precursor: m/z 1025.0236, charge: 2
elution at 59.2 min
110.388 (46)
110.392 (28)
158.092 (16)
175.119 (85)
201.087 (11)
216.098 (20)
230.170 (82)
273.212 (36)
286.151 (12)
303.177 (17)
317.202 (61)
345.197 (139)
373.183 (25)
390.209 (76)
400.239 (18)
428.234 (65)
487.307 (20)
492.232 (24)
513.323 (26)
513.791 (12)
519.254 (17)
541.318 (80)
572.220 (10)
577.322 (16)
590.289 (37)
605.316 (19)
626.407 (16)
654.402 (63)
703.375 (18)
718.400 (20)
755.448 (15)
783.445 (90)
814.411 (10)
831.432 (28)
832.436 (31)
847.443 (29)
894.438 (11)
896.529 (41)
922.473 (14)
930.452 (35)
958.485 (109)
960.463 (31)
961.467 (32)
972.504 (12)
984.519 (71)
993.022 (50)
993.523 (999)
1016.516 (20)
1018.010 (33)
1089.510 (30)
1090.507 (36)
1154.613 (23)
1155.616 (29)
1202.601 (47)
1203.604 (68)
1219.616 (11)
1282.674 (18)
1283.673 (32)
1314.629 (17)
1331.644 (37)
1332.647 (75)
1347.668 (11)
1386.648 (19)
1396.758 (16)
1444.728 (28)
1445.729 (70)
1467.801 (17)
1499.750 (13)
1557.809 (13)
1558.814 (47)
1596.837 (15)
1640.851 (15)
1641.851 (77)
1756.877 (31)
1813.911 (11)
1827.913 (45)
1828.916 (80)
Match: [+229.1629]-DM[+15.9949]LLELEEQLAESQR
ID confidence: 0.99
Molecular formula: C83[13C]4H146N21[15N]O32S
Mass error: +1.4 ppm
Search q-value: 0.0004
Precursor neutral mass: 2048.033 Da
Matched peaks: 158.092 -> y1-NH3; 175.119 -> y1; 230.170 -> intact tag; 286.151 -> y2-NH3; 303.177 -> y2; 317.202 -> a1; 345.197 -> b1; 373.183 -> y3-NH3; 390.209 -> y3; 428.234 -> b2-CH4SO; 492.232 -> b2; 519.254 -> y4; 541.318 -> b3-CH4SO; 577.322 -> a3; 590.289 -> y5; 605.316 -> b3; 654.402 -> b4-CH4SO; 703.375 -> y6; 718.400 -> b4; 783.445 -> b5-CH4SO; 814.411 -> y7-NH3; 831.432 -> y7; 847.443 -> b5; 896.529 -> b6-CH4SO; 993.022 -> precursor-CH4SO^2+; 1016.516 -> precursor-NH3^2+; 1089.510 -> y9; 1090.507 -> y9 isotope; 1154.613 -> b8-CH4SO; 1155.616 -> b8-CH4SO isotope; 1202.601 -> y10; 1203.604 -> y10 isotope; 1282.674 -> b9-CH4SO; 1331.644 -> y11; 1444.728 -> y12; 1557.809 -> y13; 1640.851 -> y14-CH4SO

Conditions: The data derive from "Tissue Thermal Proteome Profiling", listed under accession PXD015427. In terms of species, the sample is from Rattus norvegicus. The peptides result from digestion with trypsin. Recorded with HCD fragmentation (instrument: Q Exactive).